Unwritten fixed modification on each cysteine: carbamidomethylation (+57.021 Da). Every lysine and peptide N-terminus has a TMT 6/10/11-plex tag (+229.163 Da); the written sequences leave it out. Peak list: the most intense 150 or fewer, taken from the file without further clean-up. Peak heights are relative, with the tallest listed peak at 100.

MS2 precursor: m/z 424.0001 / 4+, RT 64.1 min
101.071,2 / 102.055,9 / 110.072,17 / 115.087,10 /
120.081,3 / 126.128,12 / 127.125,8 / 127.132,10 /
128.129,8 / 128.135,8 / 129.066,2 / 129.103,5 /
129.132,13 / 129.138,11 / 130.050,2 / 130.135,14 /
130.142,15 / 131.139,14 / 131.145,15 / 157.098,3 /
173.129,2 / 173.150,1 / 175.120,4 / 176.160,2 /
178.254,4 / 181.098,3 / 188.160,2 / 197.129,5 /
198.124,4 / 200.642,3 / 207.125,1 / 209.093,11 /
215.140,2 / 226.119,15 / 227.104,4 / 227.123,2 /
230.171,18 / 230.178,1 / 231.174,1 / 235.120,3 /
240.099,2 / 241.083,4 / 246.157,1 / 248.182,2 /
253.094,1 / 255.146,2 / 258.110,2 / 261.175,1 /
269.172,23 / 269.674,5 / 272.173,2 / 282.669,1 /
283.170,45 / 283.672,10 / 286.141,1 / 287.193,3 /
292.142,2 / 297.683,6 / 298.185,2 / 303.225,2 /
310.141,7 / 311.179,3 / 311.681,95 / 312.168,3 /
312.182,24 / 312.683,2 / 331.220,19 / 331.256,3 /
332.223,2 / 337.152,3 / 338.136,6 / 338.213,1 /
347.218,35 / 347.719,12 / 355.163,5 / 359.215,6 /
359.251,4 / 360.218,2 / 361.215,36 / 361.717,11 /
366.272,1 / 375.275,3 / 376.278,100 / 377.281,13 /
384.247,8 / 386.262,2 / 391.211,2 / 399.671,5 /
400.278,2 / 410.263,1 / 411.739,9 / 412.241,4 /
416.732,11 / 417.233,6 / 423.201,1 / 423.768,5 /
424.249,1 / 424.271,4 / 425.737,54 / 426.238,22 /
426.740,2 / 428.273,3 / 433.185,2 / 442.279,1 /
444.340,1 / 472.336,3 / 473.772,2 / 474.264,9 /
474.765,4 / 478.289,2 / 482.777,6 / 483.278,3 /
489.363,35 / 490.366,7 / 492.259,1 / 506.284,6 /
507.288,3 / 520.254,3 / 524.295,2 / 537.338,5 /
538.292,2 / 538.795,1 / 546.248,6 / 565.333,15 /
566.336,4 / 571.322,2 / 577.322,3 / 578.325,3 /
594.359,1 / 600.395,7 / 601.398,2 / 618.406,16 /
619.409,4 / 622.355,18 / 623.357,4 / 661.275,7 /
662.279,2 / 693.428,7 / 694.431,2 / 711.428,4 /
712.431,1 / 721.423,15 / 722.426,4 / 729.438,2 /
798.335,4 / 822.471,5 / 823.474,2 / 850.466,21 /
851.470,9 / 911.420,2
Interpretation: TPHGVEPQEIK [99%]
Mods: only the fixed ones; Precursor mass error: +5.9 ppm; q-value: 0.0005; Source protein: Endonuclease MutS2 (mutS2, B8G0M9); Taxon: Desulfitobacterium hafniense; Order not shown by the fragments: none
Marked peaks: 376.278 (y1), 489.363 (y2), 618.406 (y3), 331.220 (b1), 428.273 (b2), 565.333 (b3), 283.170 (b3++), 622.355 (b4), 311.681 (b4++), 721.423 (b5), 361.215 (b5++), 850.466 (b6), 425.737 (b6++), 474.264 (b7++), 538.292 (b8++), 359.251 (y1-NH3), 472.336 (y2-NH3), 600.395 (y3-H2O), 729.438 (y4-NH3), 410.263 (b2-H2O), 416.732 (b6-H2O++), 303.225 (a1), 400.278 (a2), 537.338 (a3), 594.359 (a4), 693.428 (a5), 822.471 (a6), 129.103 (GV-CO internal), 157.098 (GV internal), 198.124 (PQ-CO internal), 207.125 (PH-CO internal), 209.093 (EP-H2O internal), 226.119 (PQ internal), 227.104 (EP internal), 235.120 (PH internal), 240.099 (QE-H2O internal), 258.110 (QE internal), 286.141 (GVE internal), 292.142 (PHG internal), 337.152 (EPQ-H2O internal), 355.163 (EPQ internal), 391.211 (PHGV internal), 423.201 (HGVE internal), 520.254 (PHGVE internal), 101.071 (Imm-Q), 102.055 (Imm-E), 110.072 (Imm-H), 230.171 (intact tag), 126.128 (tag reporter), 127.125 (tag reporter), 127.132 (tag reporter), 128.129 (tag reporter), 128.135 (tag reporter), 129.132 (tag reporter), 129.138 (tag reporter), 130.135 (tag reporter), 130.142 (tag reporter), 131.139 (tag reporter), 131.145 (tag reporter), 227.123 (PQ internal isotope), 231.174 (intact tag isotope), 283.672 (b3++ isotope), 312.182 (b4++ isotope), 312.683 (b4++ 2nd isotope), 332.223 (b1 isotope), 361.717 (b5++ isotope), 377.281 (y1 isotope), 417.233 (b6-H2O++ isotope), 426.238 (b6++ isotope), 426.740 (b6++ 2nd isotope), 474.765 (b7++ isotope), 490.366 (y2 isotope), 538.795 (b8++ isotope), 566.336 (b3 isotope), 601.398 (y3-H2O isotope), 619.409 (y3 isotope), 623.357 (b4 isotope), 694.431 (a5 isotope), 722.426 (b5 isotope), 823.474 (a6 isotope), 851.470 (b6 isotope)

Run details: Source species: Desulfitobacterium hafniense DCB-2. Experimental condition: strain: DCB-2; material: cells; extract: OFF-Gel peptide fraction; fraction: 05. Cleavage enzyme: trypsin. Peptides were fragmented with HCD and the spectra were recorded on Orbitrap Fusion Lumos.